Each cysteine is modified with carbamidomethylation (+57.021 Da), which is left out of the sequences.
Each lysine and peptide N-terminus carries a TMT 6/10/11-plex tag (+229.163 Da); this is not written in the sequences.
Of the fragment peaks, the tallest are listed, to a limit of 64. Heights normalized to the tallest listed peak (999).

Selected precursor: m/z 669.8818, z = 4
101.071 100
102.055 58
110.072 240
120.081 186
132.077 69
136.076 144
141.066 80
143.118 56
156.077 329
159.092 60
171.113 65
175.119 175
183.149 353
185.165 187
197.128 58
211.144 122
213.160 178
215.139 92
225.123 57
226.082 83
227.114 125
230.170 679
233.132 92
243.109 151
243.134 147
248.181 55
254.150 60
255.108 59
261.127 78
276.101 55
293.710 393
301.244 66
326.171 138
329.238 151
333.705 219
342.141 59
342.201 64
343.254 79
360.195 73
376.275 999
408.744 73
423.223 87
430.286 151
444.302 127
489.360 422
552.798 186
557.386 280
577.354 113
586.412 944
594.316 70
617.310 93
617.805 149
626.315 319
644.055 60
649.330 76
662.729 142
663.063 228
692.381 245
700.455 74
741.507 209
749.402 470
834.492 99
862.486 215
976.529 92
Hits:
1. VTFN(deam)GLNQM(ox)IVIELGTNPLK, high, 99%
PTMs: deamidation on N4 and oxidation on M9; Formula: C115[13C]8H204N26[15N]2O35S; Theoretical neutral mass: 2675.4974 Da; Mass error: +0.3 ppm; Matched intensity: 49%; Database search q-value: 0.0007; Observed mass: 2675.498 Da; Order not fixed by the main ion series: Q8-T16
Labelled peaks:
imm Q	101.071
imm E	102.055
imm F	120.081
tag ion	230.170
y3 2+	293.710
a1	301.244
b1	329.238
internal-VIE	342.201
internal-M(ox)IV	360.195
y1	376.275
b2	430.286
y2	489.360
b3	577.354
y3	586.412
b4	692.381
y4	700.455
b5	749.402
a6	834.492
b6	862.486
b7	976.529

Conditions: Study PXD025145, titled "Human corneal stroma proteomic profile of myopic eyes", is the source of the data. Organism of origin: Homo sapiens. Sample conditions: run type: fraction series; material: corneal stroma tissue (surgical lenticule); clinical group: myopia; tmt channels: low myopia (3 pools) and high myopia (3 pools); fraction: fraction 14. Peptides were generated by digestion with trypsin. Data were collected with HCD fragmentation on Q Exactive.